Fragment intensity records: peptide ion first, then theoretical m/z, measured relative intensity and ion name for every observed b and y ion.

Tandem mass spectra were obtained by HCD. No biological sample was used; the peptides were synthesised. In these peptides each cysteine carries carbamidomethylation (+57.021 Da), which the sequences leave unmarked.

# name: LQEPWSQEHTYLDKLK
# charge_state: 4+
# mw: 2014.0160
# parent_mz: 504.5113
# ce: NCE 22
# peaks
  mz[147.113] = 3 y1+
  mz[194.650] = 1 y3++
  mz[242.150] = 54 b2+
  mz[260.197] = 3 y2+
  mz[294.176] = 2 y7+++
  mz[308.705] = 2 y5++
  mz[371.193] = 26 b3+
  mz[388.292] = 3 y3+
  mz[425.563] = 1 y10+++
  mz[454.574] = 10 y11+++
  mz[468.245] = 7 b4+
  mz[503.319] = 7 y4+
  mz[509.290] = 5 y8++
  mz[516.600] = 8 y12+++
  mz[548.951] = 84 y13+++
  mz[573.811] = 16 y9++
  mz[591.965] = 23 y14+++
  mz[616.403] = 5 y5+
  mz[623.644] = 5 b15+++
  mz[634.651] = 11 y15+++
  mz[637.841] = 23 y10++
  mz[654.325] = 5 b5+
  mz[681.357] = 100 y11++
  mz[700.318] = 3 b11++
  mz[774.396] = 14 y12++
  mz[779.466] = 1 y6+
  mz[822.923] = 10 y13++
  mz[880.514] = 2 y7+
//

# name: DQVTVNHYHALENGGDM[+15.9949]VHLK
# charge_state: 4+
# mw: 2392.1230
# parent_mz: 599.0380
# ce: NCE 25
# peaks
  mz[147.113] = 22 y1+
  mz[244.093] = 100 b2+
  mz[260.197] = 12 y2+
  mz[343.161] = 20 b3+
  mz[397.256] = 7 y3+
  mz[436.718] = 5 y8++
  mz[493.740] = 11 y9++
  mz[617.625] = 7 y16+++
  mz[639.815] = 7 b11++
  mz[643.360] = 7 y5+
  mz[650.648] = 19 y17+++
  mz[684.330] = 56 y18+++
  mz[704.336] = 7 b12++
  mz[717.353] = 75 y19+++
  mz[718.851] = 6 y13++
  mz[758.387] = 8 y6+
  mz[815.408] = 8 y7+
  mz[872.429] = 8 y8+
  mz[925.934] = 6 y16++
  mz[986.472] = 7 y9+
  mz[1115.515] = 6 y10+
//

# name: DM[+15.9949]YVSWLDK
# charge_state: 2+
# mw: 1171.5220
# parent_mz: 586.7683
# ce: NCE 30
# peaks
  mz[147.113] = 14 y1+
  mz[262.140] = 29 y2+
  mz[263.070] = 79 b2+
  mz[375.224] = 21 y3+
  mz[426.133] = 30 b3+
  mz[455.737] = 1 y7++
  mz[525.201] = 3 b4+
  mz[529.255] = 2 y8++
  mz[561.303] = 15 y4+
  mz[612.233] = 1 b5+
  mz[648.335] = 68 y5+
  mz[747.404] = 52 y6+
  mz[910.467] = 100 y7+
//

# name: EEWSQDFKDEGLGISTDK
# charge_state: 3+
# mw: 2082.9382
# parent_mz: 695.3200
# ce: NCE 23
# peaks
  mz[147.113] = 3 y1+
  mz[259.092] = 17 b2+
  mz[262.140] = 2 y2+
  mz[310.666] = 2 y6++
  mz[363.187] = 4 y3+
  mz[367.208] = 6 y7++
  mz[395.719] = 3 y8++
  mz[445.172] = 3 b3+
  mz[450.219] = 23 y4+
  mz[563.304] = 11 y5+
  mz[581.801] = 16 y11++
  mz[620.325] = 79 y6+
  mz[647.765] = 2 b10++
  mz[655.335] = 25 y12++
  mz[712.849] = 46 y13++
  mz[733.409] = 9 y7+
  mz[761.328] = 2 b13++
  mz[775.289] = 3 b6+
  mz[776.878] = 33 y14++
  mz[790.430] = 29 y8+
  mz[820.394] = 100 y15++
  mz[913.434] = 99 y16++
  mz[919.473] = 6 y9+
  mz[922.358] = 2 b7+
  mz[977.955] = 3 y17++
  mz[1034.500] = 9 y10+
  mz[1162.595] = 2 y11+
  mz[1351.544] = 3 b11+
//

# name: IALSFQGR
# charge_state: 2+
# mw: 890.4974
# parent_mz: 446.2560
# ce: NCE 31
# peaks
  mz[175.119] = 13 y1+
  mz[185.128] = 54 b2+
  mz[232.140] = 5 y2+
  mz[298.213] = 4 b3+
  mz[360.199] = 14 y3+
  mz[385.245] = 1 b4+
  mz[507.267] = 50 y4+
  mz[594.299] = 100 y5+
  mz[707.383] = 92 y6+
  mz[778.421] = 65 y7+
//

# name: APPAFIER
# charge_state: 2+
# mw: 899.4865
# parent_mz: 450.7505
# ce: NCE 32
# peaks
  mz[169.097] = 19 b2+
  mz[175.119] = 7 y1+
  mz[266.150] = 2 b3+
  mz[282.661] = 1 y4++
  mz[304.162] = 1 y2+
  mz[337.187] = 1 b4+
  mz[366.706] = 14 y6++
  mz[415.232] = 24 y7++
  mz[417.246] = 2 y3+
  mz[484.255] = 1 b5+
  mz[564.314] = 8 y4+
  mz[635.351] = 11 y5+
  mz[732.404] = 100 y6+
  mz[829.457] = 1 y7+
//

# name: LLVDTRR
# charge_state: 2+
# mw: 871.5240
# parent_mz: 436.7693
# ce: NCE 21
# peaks
  mz[175.119] = 65 y1+
  mz[227.175] = 100 b2+
  mz[274.151] = 21 y4++
  mz[323.685] = 74 y5++
  mz[326.244] = 10 b3+
  mz[380.227] = 56 y6++
  mz[432.268] = 89 y3+
  mz[441.271] = 57 b4+
  mz[547.295] = 38 y4+
  mz[646.363] = 65 y5+
  mz[698.420] = 53 b6+
  mz[759.447] = 9 y6+
//

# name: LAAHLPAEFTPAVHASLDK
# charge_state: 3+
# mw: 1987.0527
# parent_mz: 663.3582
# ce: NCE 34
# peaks
  mz[147.113] = 17 y1+
  mz[185.128] = 12 b2+
  mz[253.658] = 1 b5++
  mz[256.166] = 2 b3+
  mz[262.140] = 15 y2+
  mz[302.184] = 1 b6++
  mz[335.680] = 15 y6++
  mz[337.703] = 2 b7++
  mz[375.224] = 5 y3+
  mz[385.214] = 7 y7++
  mz[393.224] = 63 b4+
  mz[402.224] = 9 b8++
  mz[420.732] = 6 y8++
  mz[462.256] = 19 y4+
  mz[469.259] = 70 y9++
  mz[475.758] = 4 b9++
  mz[506.309] = 96 b5+
  mz[519.783] = 9 y10++
  mz[526.282] = 7 b10++
  mz[533.293] = 29 y5+
  mz[574.809] = 1 b11++
  mz[593.317] = 1 y11++
  mz[603.361] = 4 b6+
  mz[610.327] = 1 b12++
  mz[657.838] = 1 y12++
  mz[670.352] = 43 y6+
  mz[674.398] = 14 b7+
  mz[693.357] = 2 y13++
  mz[728.391] = 2 b14++
  mz[741.883] = 10 y14++
  mz[763.909] = 2 b15++
  mz[769.420] = 21 y7+
  mz[798.425] = 3 y15++
  mz[803.441] = 54 b8+
  mz[840.457] = 17 y8+
  mz[937.510] = 100 y9+
  mz[950.509] = 22 b9+
  mz[1038.558] = 12 y10+
  mz[1051.557] = 6 b10+
  mz[1185.626] = 5 y11+
  mz[1219.647] = 2 b12+
  mz[1314.669] = 3 y12+
  mz[1318.715] = 2 b13+
  mz[1385.706] = 3 y13+
  mz[1482.759] = 2 y14+
//

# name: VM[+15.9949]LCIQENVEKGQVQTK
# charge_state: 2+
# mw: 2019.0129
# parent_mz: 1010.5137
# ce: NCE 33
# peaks
  mz[147.113] = 6 y1+
  mz[247.111] = 100 b2+
  mz[248.160] = 38 y2+
  mz[360.195] = 67 b3+
  mz[376.219] = 35 y3+
  mz[475.287] = 29 y4+
  mz[520.226] = 46 b4+
  mz[603.346] = 5 y5+
  mz[633.310] = 15 b5+
  mz[660.367] = 68 y6+
  mz[750.904] = 5 y13++
  mz[788.462] = 43 y7+
  mz[830.920] = 22 y14++
  mz[887.462] = 40 y15++
  mz[890.411] = 6 b7+
  mz[917.505] = 52 y8+
  mz[1016.573] = 19 y9+
  mz[1103.522] = 13 b9+
  mz[1130.616] = 48 y10+
  mz[1259.659] = 48 y11+
  mz[1387.718] = 55 y12+
  mz[1500.802] = 27 y13+
//

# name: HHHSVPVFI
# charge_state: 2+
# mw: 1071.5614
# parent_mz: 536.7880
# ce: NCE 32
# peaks
  mz[132.102] = 19 y1+
  mz[250.112] = 6 b4++
  mz[275.125] = 48 b2+
  mz[279.170] = 97 y2+
  mz[299.646] = 29 b5++
  mz[348.172] = 95 b6++
  mz[378.239] = 1 y3+
  mz[397.706] = 48 b7++
  mz[412.184] = 16 b3+
  mz[471.241] = 11 b8++
  mz[475.292] = 21 y4+
  mz[499.216] = 15 b4+
  mz[574.360] = 1 y5+
  mz[598.284] = 100 b5+
  mz[695.337] = 7 b6+
  mz[794.406] = 61 b7+
  mz[935.510] = 2 y8+
  mz[941.474] = 9 b8+
//

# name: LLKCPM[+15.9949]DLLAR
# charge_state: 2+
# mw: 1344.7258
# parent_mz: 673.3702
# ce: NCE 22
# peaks
  mz[175.119] = 5 y1+
  mz[227.175] = 7 b2+
  mz[246.156] = 2 y2+
  mz[355.270] = 14 b3+
  mz[359.240] = 3 y3+
  mz[472.324] = 9 y4+
  mz[496.239] = 5 y8++
  mz[515.301] = 41 b4+
  mz[560.286] = 100 y9++
  mz[616.828] = 19 y10++
  mz[831.439] = 52 y7+
  mz[874.416] = 8 b7+
  mz[991.470] = 50 y8+
  mz[1100.584] = 2 b9+
  mz[1119.565] = 11 y9+
  mz[1171.621] = 2 b10+
//

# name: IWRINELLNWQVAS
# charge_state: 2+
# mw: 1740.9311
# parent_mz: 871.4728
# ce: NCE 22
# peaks
  mz[177.087] = 3 y2+
  mz[276.155] = 9 y3+
  mz[300.171] = 2 b2+
  mz[404.214] = 15 y4+
  mz[456.272] = 7 b3+
  mz[519.808] = 1 b8++
  mz[569.356] = 3 b4+
  mz[576.830] = 4 b9++
  mz[590.293] = 8 y5+
  mz[669.870] = 19 b10++
  mz[683.399] = 6 b5+
  mz[704.336] = 10 y6+
  mz[733.899] = 69 b11++
  mz[783.433] = 100 b12++
  mz[812.441] = 9 b6+
  mz[817.420] = 5 y7+
  mz[818.952] = 44 b13++
  mz[925.525] = 15 b7+
  mz[930.504] = 3 y8+
  mz[1038.609] = 32 b8+
  mz[1059.547] = 1 y9+
  mz[1152.652] = 23 b9+
  mz[1173.590] = 1 y10+
  mz[1286.674] = 1 y11+
  mz[1338.732] = 18 b10+
  mz[1466.790] = 12 b11+
  mz[1565.859] = 2 b12+
//

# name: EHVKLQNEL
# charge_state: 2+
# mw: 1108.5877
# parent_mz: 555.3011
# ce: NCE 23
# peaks
  mz[132.102] = 6 y1+
  mz[261.145] = 6 y2+
  mz[267.109] = 52 b2+
  mz[366.177] = 27 b3+
  mz[375.187] = 18 y3+
  mz[425.233] = 7 b7++
  mz[489.754] = 100 b8++
  mz[490.780] = 27 y8++
  mz[494.272] = 4 b4+
  mz[503.246] = 7 y4+
  mz[607.356] = 6 b5+
  mz[616.330] = 7 y5+
  mz[735.415] = 18 b6+
  mz[744.425] = 43 y6+
  mz[843.493] = 61 y7+
  mz[849.458] = 8 b7+
  mz[978.500] = 5 b8+
//